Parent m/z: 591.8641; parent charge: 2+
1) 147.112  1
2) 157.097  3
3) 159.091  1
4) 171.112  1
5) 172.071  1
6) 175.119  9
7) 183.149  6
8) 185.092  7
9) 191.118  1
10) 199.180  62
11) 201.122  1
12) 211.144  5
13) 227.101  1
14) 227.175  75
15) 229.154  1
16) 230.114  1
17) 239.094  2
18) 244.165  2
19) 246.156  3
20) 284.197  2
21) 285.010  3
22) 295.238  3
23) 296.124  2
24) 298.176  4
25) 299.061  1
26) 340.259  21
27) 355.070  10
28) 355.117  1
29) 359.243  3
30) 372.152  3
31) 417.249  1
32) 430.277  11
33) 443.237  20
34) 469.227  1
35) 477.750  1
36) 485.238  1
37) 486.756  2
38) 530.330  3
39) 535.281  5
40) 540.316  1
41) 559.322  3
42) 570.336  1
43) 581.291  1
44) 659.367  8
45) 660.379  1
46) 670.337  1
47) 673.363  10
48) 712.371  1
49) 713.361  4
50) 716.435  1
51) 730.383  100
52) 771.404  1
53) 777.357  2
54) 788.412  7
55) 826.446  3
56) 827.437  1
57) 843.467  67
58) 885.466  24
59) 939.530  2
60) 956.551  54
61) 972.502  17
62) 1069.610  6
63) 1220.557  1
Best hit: ILLLGNEAIAR - almost certain, 99%
PTMs: none
Elemental formula: C53H95N15O15
Intensity explained: 72%
Cleavages seen: 9 of 10
Protein: Indolepyruvate oxidoreductase subunit IorA (MMINT_12480, R9TAY6)
Precursor neutral mass: 1181.714 Da
Residues the ladder does not order: none
Fragment matches: 171.11 LG internal; 172.07 GN internal; 175.12 y1; 199.18 a2; 227.18 b2; 246.16 y2; 284.20 LLG internal; 340.26 b3; 359.24 y3; 372.15 GNEA internal; 430.28 y4; 559.32 y5; 673.36 y6; 712.37 y7-H2O; 713.36 y7-NH3; 730.38 y7; 826.45 y8-NH3; 843.47 y8; 939.53 y9-NH3; 956.55 y9

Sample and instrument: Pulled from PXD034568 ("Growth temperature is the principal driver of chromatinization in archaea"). The sample: organism: Methanomassiliicoccus luminyensis; strain: DSM 25720; material: cells; extract: whole cell extract; time: 10 days growth. Proteins were digested with trypsin. Precursors were fragmented using HCD; instrument: Q Exactive.